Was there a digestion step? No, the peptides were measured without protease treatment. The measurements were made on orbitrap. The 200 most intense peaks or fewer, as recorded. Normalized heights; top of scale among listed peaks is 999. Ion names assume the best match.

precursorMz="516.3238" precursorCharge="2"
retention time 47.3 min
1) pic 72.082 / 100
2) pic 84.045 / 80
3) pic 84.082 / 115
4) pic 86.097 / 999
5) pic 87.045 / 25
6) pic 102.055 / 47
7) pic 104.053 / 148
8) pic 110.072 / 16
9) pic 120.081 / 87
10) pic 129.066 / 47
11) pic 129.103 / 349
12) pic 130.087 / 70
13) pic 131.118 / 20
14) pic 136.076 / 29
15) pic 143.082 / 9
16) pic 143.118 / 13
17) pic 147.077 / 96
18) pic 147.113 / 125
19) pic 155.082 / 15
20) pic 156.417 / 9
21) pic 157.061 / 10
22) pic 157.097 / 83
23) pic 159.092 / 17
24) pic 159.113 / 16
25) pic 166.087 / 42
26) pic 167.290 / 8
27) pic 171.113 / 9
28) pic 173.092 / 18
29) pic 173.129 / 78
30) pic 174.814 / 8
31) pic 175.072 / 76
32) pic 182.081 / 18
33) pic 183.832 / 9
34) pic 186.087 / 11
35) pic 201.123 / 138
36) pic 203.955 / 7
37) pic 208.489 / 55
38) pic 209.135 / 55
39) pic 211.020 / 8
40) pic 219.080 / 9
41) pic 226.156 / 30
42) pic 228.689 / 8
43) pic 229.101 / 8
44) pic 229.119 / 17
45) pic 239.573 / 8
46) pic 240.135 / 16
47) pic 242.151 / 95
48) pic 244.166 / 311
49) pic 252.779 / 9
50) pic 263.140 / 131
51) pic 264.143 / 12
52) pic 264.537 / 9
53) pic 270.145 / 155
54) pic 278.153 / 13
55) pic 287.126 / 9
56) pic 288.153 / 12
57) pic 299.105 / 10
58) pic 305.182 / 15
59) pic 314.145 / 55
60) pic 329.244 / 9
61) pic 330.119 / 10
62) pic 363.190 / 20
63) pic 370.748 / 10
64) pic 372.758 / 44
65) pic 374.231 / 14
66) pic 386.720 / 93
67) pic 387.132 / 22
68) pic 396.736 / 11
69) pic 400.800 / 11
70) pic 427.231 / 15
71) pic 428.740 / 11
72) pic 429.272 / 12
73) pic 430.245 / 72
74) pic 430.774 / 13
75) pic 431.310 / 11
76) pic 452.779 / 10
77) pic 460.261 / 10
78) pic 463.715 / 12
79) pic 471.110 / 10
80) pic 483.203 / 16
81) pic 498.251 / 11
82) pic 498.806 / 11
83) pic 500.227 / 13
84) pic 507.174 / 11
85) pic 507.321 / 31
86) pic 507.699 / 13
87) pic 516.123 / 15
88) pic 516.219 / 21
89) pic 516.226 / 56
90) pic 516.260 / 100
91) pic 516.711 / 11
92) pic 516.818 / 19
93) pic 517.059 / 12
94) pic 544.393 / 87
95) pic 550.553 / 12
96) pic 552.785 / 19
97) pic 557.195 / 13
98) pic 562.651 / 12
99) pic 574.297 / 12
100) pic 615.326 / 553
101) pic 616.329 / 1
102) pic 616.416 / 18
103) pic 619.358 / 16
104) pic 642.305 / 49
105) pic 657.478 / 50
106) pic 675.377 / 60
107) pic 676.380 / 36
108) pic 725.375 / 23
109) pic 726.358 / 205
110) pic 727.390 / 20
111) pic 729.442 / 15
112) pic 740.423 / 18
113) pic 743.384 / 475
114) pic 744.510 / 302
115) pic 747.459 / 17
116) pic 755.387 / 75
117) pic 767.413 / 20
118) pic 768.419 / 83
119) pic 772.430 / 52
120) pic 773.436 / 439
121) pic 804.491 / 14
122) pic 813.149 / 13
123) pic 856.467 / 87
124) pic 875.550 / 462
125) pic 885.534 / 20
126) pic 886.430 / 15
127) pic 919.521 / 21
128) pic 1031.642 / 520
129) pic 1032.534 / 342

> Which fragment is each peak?
y1 (147.11); y3 (431.31); y4 (544.39); y5 (657.48); y5^2+ (329.24); y6 (744.51); y6^2+ (372.76); y7 (875.55); b2 (157.10); b8 (885.53); y1-NH3 (130.09); y7-H2O^2+ (429.27); a2 (129.10); prec-H2O^2+ (507.32); prec (1031.64); Imm-V (72.08); Imm-K-NH3 (84.08); Imm-L/I (86.10); Imm-M (104.05)

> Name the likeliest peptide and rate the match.
- GVMSLIRKK (high)
Probably co-isolated: SSIQGQWPK/2 at m/z 515.77, with b2 (175.07); y2 (244.17); b3 (288.15); y3 (430.25); y5 (615.33); y6 (743.38); y7 (856.47)